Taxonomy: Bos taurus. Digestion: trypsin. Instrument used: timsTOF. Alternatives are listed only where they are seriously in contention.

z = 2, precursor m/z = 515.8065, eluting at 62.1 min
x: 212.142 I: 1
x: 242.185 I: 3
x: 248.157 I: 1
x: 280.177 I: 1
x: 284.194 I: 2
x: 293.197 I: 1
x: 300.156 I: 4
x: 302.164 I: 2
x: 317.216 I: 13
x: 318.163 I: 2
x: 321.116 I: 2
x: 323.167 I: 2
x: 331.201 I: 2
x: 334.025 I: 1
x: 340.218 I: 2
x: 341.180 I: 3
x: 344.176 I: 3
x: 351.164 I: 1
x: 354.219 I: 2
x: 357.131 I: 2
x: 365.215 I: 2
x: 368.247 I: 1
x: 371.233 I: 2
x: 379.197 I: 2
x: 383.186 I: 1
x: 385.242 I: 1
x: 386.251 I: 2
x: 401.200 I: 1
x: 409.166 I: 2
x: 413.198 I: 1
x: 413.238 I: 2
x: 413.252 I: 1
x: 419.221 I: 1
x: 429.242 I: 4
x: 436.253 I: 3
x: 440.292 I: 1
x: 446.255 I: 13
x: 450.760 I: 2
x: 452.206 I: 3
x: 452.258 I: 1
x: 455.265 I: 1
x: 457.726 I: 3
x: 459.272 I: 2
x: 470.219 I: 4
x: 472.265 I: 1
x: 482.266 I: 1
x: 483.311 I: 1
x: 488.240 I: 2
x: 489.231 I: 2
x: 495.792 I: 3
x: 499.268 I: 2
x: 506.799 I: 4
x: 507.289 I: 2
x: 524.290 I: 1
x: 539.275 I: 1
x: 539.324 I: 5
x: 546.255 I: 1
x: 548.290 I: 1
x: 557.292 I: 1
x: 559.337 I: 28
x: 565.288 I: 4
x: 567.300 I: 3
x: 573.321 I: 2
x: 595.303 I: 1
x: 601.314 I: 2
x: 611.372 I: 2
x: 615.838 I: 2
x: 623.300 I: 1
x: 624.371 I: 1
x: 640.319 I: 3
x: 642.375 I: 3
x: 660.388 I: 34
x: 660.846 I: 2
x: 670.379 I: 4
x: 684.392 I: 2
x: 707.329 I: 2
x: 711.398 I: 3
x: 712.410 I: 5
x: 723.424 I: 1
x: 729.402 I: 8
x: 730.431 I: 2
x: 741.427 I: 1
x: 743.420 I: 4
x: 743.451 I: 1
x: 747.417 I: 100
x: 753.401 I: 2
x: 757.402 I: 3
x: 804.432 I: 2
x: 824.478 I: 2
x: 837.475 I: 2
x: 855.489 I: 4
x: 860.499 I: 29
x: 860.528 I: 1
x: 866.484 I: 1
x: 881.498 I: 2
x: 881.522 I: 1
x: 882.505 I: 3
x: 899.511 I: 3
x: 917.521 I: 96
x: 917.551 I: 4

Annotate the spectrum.
317.22 y3, 446.26 y4, 559.34 y5, 280.18 y5^2, 660.39 y6, 747.42 y7, 860.50 y8, 917.52 y9, 459.27 y9^2, 284.19 b3, 472.27 b5, 242.19 y2-18, 642.38 y6-18, 729.40 y7-18, 899.51 y9-18, 753.40 b8-18, 866.48 b9-18, 506.80 parent-18^2, 507.29 parent-17^2, 344.18 int(TLE), 401.20 int(TLEG), 413.24 int(LEGL)

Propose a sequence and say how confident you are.
1. LGLSTLEGLK, 0.99

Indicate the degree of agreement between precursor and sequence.
Calculated m/z: 515.8108; error: -8.3 ppm.

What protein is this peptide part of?
TPD52 like 2 (TPD52L2, A0A3Q1MQD7), residues 81 to 90.